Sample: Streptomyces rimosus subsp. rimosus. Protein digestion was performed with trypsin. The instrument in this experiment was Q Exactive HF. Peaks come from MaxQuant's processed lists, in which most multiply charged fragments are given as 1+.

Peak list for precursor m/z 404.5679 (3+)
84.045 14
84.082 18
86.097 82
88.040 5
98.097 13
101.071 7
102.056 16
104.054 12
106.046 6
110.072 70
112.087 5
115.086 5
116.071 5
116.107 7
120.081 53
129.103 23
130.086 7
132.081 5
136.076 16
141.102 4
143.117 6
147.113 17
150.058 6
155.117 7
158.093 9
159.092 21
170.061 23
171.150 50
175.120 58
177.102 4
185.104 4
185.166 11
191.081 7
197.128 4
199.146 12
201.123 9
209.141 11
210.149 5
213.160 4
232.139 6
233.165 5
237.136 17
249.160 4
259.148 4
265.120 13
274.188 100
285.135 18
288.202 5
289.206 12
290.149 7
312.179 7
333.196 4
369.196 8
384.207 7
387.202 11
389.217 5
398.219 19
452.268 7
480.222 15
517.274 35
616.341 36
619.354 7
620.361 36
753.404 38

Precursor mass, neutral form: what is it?
Mass (neutral) 1210.682 Da, computed as (m/z − 1.00728) × 3.

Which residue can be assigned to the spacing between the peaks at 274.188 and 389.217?
The distance between the peaks is 115.029, which fits the residue mass of aspartate (D), 115.027.

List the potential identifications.
VVLFHVGADVR, probability 0.99

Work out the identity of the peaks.
immonium L/I	86.097
immonium D	88.040
immonium H	110.072
immonium R-NH3	112.087
immonium F	120.081
y1-NH3	158.093
a2	171.150
y1	175.120
int VL-CO	185.166
b2	199.146
int HV-CO	209.141
int VL	213.160
int HV	237.136
y2	274.188
int FH	285.135
int FHV	384.207
y3	389.217
int LFH	398.219
y5	517.274
y6	616.341
y7	753.404

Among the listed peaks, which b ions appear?
b2.

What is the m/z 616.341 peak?
The ion y6 gives the peak at m/z 616.341; it corresponds to the last 6 residues (VGADVR), charge 1+.